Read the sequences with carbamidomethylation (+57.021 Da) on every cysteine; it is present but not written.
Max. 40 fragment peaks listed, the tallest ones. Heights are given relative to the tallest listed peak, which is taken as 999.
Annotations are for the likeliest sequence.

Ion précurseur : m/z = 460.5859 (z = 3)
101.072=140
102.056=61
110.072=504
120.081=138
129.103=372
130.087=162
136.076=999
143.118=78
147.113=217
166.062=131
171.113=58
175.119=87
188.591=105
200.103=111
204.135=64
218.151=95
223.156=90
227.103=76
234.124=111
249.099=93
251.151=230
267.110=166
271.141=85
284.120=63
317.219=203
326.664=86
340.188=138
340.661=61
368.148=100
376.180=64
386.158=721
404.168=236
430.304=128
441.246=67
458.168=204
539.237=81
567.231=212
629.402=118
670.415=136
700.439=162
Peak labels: imm(Q) (101.072), imm(E) (102.056), imm(H) (110.072), y(1)-H2O+ (129.103), y(1)-NH3+ (130.087), imm(Y) (136.076), int IG-CO (143.118), y(1)+ (147.113), int IG (171.113), int AQ (200.103), b(2)-H2O+ (249.099), b(2)+ (267.110), int AAQ (271.141), b(4)++ (284.120), y(3)+ (317.219), b(5)++ (340.661), b(6)++ (376.180), b(3)-H2O+ (386.158), b(3)+ (404.168), y(4)+ (430.304), a(4)+ (539.237), b(4)+ (567.231), y(6)+ (629.402), y(7)+ (700.439)
Call: HEHYLAAQIGIK
Match probability: 99%
Not ruled out: n/a
Chemical formula: C63H98N18O17
Monoisotopic mass: 1378.7357 Da
Precursor error: +0.1 ppm
Bond coverage: 8 of 11
Protein: Sterol 24-C-methyltransferase erg-4 (erg-4, Q9P3R1)
Location: 116-127
Species: Neurospora crassa

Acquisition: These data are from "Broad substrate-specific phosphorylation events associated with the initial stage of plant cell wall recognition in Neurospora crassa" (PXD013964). Species sampled: Neurospora crassa. Conditions of this sample: strain: FGSC 2489; genotype: wild type; medium: Vogel's salts, pre-grown on 2% sucrose; treatment: D-xylose; dose: 2 mM; time: 2 minute. Digestion was done with trypsin. Acquisition was done on Q Exactive.